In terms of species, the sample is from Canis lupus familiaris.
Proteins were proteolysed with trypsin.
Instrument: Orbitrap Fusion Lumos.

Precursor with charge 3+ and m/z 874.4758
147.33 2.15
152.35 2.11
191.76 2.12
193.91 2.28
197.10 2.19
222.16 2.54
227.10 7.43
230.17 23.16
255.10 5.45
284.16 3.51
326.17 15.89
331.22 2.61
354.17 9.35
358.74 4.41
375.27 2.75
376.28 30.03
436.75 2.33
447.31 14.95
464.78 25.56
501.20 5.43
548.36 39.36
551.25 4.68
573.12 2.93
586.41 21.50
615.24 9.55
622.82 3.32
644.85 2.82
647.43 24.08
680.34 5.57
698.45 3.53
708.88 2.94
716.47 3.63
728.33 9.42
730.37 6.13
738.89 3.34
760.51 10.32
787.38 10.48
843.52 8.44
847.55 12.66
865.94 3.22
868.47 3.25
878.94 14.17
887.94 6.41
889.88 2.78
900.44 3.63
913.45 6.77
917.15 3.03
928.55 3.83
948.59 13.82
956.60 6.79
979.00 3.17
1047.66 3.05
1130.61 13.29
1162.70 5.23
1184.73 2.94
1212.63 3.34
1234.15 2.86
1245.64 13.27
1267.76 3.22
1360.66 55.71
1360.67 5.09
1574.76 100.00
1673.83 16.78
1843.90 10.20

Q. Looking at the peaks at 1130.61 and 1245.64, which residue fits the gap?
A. The gap comes to 115.03. The residue that fits is aspartate (D), residue mass 115.03.

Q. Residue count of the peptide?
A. A total of 18 residues.

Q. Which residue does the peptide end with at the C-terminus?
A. Lysine (K).

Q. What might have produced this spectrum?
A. {"(+229.16)-EK(+229.16)PDSDDDVDVTSLVTAK(+229.16)": "99%"}

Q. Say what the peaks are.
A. 230.17 = whole tag, 331.22 = a1, 358.74 = b2^2+, 376.28 = y1, 447.31 = y2, 464.78 = b4^2+, 548.36 = y3, 647.43 = y4, 716.47 = b2, 730.37 = b9^2+, 760.51 = y5, 847.55 = y6, 868.47 = precursor-18^3+, 878.94 = b12-18^2+, 887.94 = b12^2+, 928.55 = b4, 948.59 = y7, 979.00 = b14-18^2+, 1047.66 = y8, 1130.61 = b6, 1162.70 = y9, 1245.64 = b7, 1360.66 = b8, 1574.76 = b10, 1673.83 = b11, 1843.90 = b13-18

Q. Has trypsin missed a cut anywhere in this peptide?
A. None were missed.

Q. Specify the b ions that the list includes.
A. b2, b4, b6, b7, b8, b9, b10, b11 and b12.

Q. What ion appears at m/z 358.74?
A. That's b2^2+ at m/z 358.74, in other words the first 2 residues (EK), charge 2+.